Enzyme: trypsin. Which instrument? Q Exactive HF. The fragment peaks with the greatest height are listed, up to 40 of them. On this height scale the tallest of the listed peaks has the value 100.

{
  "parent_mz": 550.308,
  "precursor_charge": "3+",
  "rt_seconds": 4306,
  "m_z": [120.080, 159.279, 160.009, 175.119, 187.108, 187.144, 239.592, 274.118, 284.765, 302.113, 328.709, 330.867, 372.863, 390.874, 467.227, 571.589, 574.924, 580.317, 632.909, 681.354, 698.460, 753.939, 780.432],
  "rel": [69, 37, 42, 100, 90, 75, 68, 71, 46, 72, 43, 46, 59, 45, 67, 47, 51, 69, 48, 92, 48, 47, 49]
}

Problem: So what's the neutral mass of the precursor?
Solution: With 1.00728 as the proton mass, (m/z − 1.00728) × 3 = 1647.902 Da.

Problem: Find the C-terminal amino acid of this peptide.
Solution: The residue is arginine (R).

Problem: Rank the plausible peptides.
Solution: DWLKNVLVTLYER (prob. 0.99)

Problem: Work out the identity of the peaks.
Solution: 175.119 is y1 | 274.118 is a2 | 302.113 is b2 | 467.227 is y3 | 580.317 is y4 | 681.354 is y5 | 780.432 is y6